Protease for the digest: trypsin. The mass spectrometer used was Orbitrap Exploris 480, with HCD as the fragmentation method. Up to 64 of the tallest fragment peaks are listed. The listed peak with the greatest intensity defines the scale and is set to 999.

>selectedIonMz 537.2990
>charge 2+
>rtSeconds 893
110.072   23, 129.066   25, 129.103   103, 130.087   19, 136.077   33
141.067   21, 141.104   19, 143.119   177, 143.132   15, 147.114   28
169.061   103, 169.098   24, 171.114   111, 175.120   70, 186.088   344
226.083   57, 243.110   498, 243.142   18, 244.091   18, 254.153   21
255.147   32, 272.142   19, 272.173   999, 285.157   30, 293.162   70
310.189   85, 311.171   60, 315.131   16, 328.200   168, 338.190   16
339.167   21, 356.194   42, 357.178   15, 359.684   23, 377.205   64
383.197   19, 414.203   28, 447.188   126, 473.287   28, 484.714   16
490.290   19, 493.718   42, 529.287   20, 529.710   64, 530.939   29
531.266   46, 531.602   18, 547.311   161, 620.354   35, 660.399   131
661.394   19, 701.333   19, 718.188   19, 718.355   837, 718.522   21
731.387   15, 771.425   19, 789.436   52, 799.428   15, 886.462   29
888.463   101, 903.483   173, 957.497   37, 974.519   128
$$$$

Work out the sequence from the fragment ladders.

Precursor: m/z 537.2990; charge: 2+; neutral mass: 1072.583 Da.

The y-ion series, read from the C-terminus, with a start of 19.018 (water plus a proton):
y1 147.114: +128.096 = K
y3 377.205: +230.091 = a gap that could be E + T, or M + V
y4 490.290: +113.085 = L/I
y5 547.311: +57.021 = G
y6 660.399: +113.088 = L/I
y7 789.436: +129.037 = E
y8 903.483: +114.047 = N
y9 974.519: +71.036 = A
Between the last y ion and the whole peptide (MH+): 99.07 = V

The b ions, taken from the N-terminus, build up from a proton (1.007):
b2 171.114: +170.107 = a gap that could be A + V, or G + L/I
b3 285.157: +114.043 = N
b4 414.203: +129.046 = E

Reading, N- to C-terminus: VANELGL<gap 230.091>K (unresolved stretches are given as masses). Mass does not tell L from I, so L stands for either.

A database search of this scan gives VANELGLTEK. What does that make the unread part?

230.091 = TE (calculated 230.090)
The peptide's calculated mass is 1072.576 Da.

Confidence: 99%
Labelled peaks: 129.103 = y1-H2O; 130.087 = y1-NH3; 143.119 = a2; 147.114 = y1; 171.114 = b2; 285.157 = b3; 315.131 = int. ANE; 339.167 = int. NEL-H2O; 357.178 = int. NEL; 377.205 = y3; 414.203 = b4; 490.290 = y4; 547.311 = y5; 660.399 = y6; 771.425 = y7-H2O; 789.436 = y7; 886.462 = y8-NH3; 903.483 = y8; 957.497 = y9-NH3; 974.519 = y9